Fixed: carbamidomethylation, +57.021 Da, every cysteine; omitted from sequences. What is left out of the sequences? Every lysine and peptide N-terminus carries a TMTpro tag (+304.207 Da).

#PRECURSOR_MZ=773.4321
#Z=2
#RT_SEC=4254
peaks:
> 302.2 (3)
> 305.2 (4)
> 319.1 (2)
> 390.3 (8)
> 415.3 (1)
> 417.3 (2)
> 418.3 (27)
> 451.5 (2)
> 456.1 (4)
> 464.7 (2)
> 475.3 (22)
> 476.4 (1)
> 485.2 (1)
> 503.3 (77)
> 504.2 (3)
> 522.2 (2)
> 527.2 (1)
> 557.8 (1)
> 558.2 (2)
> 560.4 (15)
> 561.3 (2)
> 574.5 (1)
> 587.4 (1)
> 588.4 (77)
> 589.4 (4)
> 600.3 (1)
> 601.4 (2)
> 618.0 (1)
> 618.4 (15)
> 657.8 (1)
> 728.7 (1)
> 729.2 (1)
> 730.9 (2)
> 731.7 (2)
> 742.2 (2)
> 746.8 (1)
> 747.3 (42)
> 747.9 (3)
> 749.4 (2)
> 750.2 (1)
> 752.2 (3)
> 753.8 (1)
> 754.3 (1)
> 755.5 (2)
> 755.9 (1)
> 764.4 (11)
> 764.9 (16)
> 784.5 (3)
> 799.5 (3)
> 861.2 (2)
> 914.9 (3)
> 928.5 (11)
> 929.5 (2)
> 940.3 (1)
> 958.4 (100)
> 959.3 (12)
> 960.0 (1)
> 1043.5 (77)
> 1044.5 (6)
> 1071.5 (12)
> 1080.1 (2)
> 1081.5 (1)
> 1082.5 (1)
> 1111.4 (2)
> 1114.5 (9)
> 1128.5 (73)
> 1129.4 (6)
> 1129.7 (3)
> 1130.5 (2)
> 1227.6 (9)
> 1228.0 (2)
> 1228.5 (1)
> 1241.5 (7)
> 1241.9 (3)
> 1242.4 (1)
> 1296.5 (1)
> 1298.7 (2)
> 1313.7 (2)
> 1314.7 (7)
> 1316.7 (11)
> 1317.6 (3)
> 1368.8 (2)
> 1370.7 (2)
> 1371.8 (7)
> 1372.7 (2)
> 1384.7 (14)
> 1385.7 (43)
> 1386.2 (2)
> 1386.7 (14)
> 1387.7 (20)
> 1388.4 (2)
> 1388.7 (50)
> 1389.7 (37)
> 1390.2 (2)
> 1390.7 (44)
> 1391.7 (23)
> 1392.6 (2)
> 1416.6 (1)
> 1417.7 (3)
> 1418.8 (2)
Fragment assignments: 503.3 y5, 618.4 y6, 747.3 y7, 958.4 y9, 1071.5 y10, 1128.5 y11, 418.3 b1, 475.3 b2, 588.4 b3, 799.5 b5, 928.5 b6, 1043.5 b7, 1114.5 b8, 1227.6 b9, 1314.7 b10, 1371.8 b11, 302.2 y3-NH3, 390.3 a1, 560.4 a3, 764.4 precursor-H2O++, 476.4 b2 M+1, 504.2 y5 M+1, 589.4 b3 M+1, 929.5 b6 M+1, 959.3 y9 M+1, 1044.5 b7 M+1, 1129.4 y11 M+1, 1372.7 b11 M+1
Proposed peptide: LGLPNEDALSGR, probability 0.99
Monoisotopic mass: 1544.8483 Da
Precursor error: +0.9 ppm
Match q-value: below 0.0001
Protein match: Thioredoxin reductase (KY5_4053, A0A291QBI7)
Organism: Streptomyces formicae
Order not fixed by the main ion series: P4-N5

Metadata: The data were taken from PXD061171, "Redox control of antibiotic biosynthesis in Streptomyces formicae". Derived from Streptomyces formicae. Conditions of this sample: material: whole-cell biomass; medium: SFM agar; time: 5 days growth. The protease here was trypsin. Acquisition: CID on Orbitrap Eclipse. Fragments were measured at unit resolution, so match them within 0.5 m/z.